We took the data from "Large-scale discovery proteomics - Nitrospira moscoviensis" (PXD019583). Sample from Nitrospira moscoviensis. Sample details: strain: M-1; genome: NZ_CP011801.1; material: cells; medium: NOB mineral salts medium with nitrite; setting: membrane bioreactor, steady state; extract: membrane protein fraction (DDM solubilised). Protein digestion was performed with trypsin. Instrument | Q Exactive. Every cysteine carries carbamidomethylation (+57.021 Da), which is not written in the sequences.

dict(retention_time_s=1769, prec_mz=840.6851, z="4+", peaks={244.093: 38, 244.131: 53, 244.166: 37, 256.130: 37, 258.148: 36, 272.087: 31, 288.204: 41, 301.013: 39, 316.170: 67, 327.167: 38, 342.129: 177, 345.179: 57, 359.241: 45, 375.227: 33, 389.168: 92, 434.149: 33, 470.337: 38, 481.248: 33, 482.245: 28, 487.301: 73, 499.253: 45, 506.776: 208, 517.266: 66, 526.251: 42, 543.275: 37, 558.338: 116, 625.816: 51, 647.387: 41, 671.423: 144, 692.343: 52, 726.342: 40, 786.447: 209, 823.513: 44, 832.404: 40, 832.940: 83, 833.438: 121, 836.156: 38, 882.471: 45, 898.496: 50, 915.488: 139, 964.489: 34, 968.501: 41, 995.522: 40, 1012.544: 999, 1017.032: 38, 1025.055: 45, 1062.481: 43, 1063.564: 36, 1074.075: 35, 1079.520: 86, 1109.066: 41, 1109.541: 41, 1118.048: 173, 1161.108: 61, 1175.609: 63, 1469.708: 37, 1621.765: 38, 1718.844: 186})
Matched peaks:
- 244.131: internal-DK
- 256.130: b(3)-18
- 288.204: y(2)
- 327.167: b(7)-18^2
- 342.129: internal-PED
- 345.179: internal-TDK
- 359.241: y(3)
- 389.168: b(4)
- 487.301: y(4)
- 499.253: b(5)-18
- 506.776: y(9)^2
- 517.266: b(5)
- 526.251: internal-PEDLA
- 558.338: y(5)
- 671.423: y(6)
- 786.447: y(7)
- 832.940: b(17)^2
- 833.438: b(17)^2 13C
- 915.488: y(8)
- 968.501: b(10)
- 995.522: y(9)-17
- 1012.544: y(9)
- 1017.032: b(21)^2
- 1109.541: b(23)-17^2
- 1118.048: b(23)^2
Assignment: ATTDKPGPLSTSPRPTGPPSSSDIPEDLAQALR
ID confidence: 90%
Modifications: none
Error: +3.2 ppm
Share of listed intensity explained: 67%
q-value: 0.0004
Source protein: histidine kinase (NITMOv2_0515, A0A0K2G7L0)
Residues: 26-58
Residues the ladder does not order: A1-D4, P6-S10, T11-G17, P18-S21, S22-D23, L32-R33